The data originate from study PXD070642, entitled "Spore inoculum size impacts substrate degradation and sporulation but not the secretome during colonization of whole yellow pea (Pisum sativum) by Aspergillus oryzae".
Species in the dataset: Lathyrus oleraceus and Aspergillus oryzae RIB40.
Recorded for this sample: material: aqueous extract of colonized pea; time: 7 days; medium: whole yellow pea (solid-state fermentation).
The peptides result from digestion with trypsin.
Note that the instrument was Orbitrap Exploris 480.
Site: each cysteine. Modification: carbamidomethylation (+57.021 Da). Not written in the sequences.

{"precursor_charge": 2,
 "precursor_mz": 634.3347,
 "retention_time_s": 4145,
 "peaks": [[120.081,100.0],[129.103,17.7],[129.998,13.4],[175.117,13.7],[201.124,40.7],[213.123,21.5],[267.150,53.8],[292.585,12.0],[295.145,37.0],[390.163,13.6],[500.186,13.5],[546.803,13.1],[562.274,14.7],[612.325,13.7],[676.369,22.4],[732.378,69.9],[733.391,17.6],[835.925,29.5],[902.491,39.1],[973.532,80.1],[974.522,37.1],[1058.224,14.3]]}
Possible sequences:
#1 FFAGLGLNCIR | 99%
Modifications: only the fixed ones
Theoretical neutral mass: 1266.6543 Da
From protein: DNA, SC005 (AO090005000423, Q2USH7)
Organism: Aspergillus oryzae
Peaks accounted for: {"175.12": "y(1)", "562.27": "y(4)", "732.38": "y(6)", "902.49": "y(8)", "973.53": "y(9)", "295.15": "b(2)", "267.15": "a(2)", "120.08": "immonium F"}